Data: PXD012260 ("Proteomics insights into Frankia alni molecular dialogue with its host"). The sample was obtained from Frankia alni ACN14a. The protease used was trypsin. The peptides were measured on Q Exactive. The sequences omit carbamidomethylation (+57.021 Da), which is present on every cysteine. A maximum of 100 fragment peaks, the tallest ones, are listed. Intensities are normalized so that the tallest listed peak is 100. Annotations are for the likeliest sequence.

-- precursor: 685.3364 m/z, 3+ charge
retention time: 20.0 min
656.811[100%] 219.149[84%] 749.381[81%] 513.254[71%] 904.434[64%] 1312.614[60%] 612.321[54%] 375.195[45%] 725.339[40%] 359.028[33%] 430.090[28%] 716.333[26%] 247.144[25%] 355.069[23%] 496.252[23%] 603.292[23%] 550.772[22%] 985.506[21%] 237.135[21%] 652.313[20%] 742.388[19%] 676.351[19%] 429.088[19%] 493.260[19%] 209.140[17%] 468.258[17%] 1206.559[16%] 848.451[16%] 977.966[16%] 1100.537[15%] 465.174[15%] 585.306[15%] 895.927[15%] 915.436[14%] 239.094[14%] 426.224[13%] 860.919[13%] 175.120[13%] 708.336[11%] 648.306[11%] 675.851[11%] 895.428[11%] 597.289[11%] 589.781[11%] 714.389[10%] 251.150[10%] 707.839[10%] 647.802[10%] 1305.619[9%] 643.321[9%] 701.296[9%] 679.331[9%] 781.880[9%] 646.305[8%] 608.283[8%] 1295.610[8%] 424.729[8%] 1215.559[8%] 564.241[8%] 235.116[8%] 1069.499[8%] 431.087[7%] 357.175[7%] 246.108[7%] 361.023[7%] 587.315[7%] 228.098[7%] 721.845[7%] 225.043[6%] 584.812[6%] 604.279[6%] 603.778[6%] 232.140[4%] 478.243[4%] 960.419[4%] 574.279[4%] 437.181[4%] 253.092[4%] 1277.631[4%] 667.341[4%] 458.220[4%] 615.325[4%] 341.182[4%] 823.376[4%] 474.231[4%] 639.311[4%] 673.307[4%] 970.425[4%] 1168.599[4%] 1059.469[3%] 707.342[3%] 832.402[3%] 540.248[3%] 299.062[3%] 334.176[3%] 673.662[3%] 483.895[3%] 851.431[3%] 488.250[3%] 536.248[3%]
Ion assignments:
mz,ion
175.120,y1
209.140,int HV-CO
219.149,a2
228.098,int SGT-H2O
232.140,y2
237.135,int HV
246.108,int SGT
247.144,b2
251.150,int LH
253.092,int DH
334.176,b3
375.195,y7²⁺
424.729,y8²⁺
426.224,y4
465.174,int HPDD
474.231,b5-H2O
493.260,y9²⁺
513.254,y5
550.772,y10²⁺
564.241,int PDDHV
574.279,y16³⁺
587.315,b6-H2O
603.292,y17³⁺
603.778,b11²⁺
604.279,b11²⁺ 13C
608.283,y11²⁺
612.321,y6
647.802,y12-H2O²⁺
648.306,y12-NH3²⁺
652.313,y18³⁺
656.811,y12²⁺
679.331,p-H2O³⁺
701.296,int PDDHVH
714.389,a7
716.333,y13-H2O²⁺
721.845,b13²⁺
725.339,y13²⁺
742.388,b7
749.381,y7
781.880,y14²⁺
832.402,y15²⁺
848.451,y8
860.919,y16²⁺
895.428,y17-H2O²⁺
895.927,y17-NH3²⁺
904.434,y17²⁺
977.966,y18²⁺
985.506,y9
1069.499,b10
1100.537,y10
1206.559,b11
1215.559,y11
1277.631,a12
1305.619,b12
1312.614,y12
Suggested sequence: VFSGTLHPDDHVHVSGHGR, confident
PTMs: none
Formula: C89H132N30O27
Monoisotopic mass: 2052.9878 Da
Precursor error: -0.2 ppm
Intensity explained: 74%
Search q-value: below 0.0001
Species: Frankia alni
Observed mass: 2052.987 Da
Order not shown by the fragments: G16-H17